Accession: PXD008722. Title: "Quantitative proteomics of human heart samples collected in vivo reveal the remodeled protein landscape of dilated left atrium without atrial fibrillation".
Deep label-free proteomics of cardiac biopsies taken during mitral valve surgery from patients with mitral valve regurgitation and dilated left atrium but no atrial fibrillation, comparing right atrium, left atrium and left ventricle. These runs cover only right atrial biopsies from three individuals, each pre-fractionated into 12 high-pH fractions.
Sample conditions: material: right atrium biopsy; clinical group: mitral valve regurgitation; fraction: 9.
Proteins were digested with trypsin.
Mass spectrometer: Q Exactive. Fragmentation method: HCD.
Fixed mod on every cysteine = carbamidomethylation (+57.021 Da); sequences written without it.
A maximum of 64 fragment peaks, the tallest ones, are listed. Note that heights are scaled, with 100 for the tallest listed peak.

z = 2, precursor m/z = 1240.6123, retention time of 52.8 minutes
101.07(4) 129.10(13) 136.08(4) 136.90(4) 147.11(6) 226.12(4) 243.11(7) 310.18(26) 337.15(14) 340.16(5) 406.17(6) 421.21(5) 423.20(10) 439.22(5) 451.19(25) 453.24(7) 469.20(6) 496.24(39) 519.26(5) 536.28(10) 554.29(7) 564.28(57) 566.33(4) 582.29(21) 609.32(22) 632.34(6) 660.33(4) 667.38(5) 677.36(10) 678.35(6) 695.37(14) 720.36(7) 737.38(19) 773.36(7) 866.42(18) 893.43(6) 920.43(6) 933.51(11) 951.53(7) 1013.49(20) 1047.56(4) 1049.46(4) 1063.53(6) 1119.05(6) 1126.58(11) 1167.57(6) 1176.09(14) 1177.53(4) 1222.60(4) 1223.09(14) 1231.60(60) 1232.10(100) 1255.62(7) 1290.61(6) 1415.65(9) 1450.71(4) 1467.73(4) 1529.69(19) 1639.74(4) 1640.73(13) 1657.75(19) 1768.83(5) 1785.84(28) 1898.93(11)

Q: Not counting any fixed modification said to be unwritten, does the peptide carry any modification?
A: Negative.

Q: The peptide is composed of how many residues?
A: The peptide has 20 residues.

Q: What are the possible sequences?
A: EPQNLIKQNCELFEQLGEYK (confidence 99%)

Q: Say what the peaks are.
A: 1232.10 [precursor-NH3++], 1231.60 [precursor-H2O++], 564.28 [b5-H2O], 496.24 [y4], 1785.84 [y14], 310.18 [y2], 451.19 [b4-H2O], 609.32 [y5], 582.29 [b5], 1013.49 [y8], 1657.75 [y13], 1529.69 [y12], 737.38 [y6], 866.42 [y7], 337.15 [b3-H2O], 1176.09 [y19++], 695.37 [b6], 129.10 [y1-H2O], 1640.73 [y13-NH3], 1898.93 [y15], 933.51 [b8-H2O], 1126.58 [y9], 677.36 [b6-H2O], 1415.65 [y11], 554.29 [a5], 453.24 [internal-PQNL], 951.53 [b8], 243.11 [internal-QN], 720.36 [y6-NH3], 1255.62 [y10], 678.35 [b6-NH3], 893.43 [y14++], 1063.53 [y17++], 1119.05 [y18-NH3++], 469.20 [b4], 147.11 [y1], 667.38 [a6], 439.22 [y3], 421.21 [y3-H2O], 340.16 [internal-PQN], 1768.83 [y14-NH3], 1639.74 [y13-H2O], 136.08 [imm. Y], 101.07 [imm. Q], 1047.56 [b9-H2O], 1467.73 [b12], 226.12 [internal-PQ], 566.33 [internal-PQNLI]